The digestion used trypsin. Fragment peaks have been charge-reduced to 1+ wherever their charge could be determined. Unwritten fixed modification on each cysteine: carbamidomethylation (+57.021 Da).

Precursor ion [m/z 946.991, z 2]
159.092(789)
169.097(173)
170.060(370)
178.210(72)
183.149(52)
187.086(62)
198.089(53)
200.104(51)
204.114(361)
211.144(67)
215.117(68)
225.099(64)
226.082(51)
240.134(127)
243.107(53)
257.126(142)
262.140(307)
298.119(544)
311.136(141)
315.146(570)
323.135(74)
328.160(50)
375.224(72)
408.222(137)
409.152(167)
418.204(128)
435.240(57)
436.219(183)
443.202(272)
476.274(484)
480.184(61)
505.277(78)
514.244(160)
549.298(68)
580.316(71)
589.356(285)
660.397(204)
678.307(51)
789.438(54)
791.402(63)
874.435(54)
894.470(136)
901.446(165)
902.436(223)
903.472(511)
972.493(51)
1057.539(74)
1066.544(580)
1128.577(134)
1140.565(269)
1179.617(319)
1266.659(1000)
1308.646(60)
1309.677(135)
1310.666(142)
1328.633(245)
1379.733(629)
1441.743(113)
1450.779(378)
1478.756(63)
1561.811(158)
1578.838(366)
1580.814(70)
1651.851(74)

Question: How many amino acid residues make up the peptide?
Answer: It has 16 residues.

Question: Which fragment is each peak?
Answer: 262.140 -> y2+ +DK | 375.224 -> y3+ +I | 476.274 -> y4+ +T | 589.356 -> y5+ +L | 660.397 -> y6+ +A | 789.438 -> y7+ +E | 903.472 -> y8+ +N | 1066.544 -> y9+ +Y | 1179.617 -> y10+ +L | 1266.659 -> y11+ +S | 1379.733 -> y12+ +L | 1450.779 -> y13+ +A | 1578.838 -> y14+ +Q | 315.146 -> b2+ +WQ | 443.202 -> b3+ +Q | 514.244 -> b4+ +A | 1561.811 -> y14-NH3+ | 298.119 -> b2-NH3+ | 972.493 -> b8-H2O+ | 200.104 -> internal-QA | 257.126 -> internal-QQ | 328.160 -> internal-QQA | 159.092 -> imm. W

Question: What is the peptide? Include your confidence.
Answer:
#1 WQQALSLYNEALTIDK [near certain]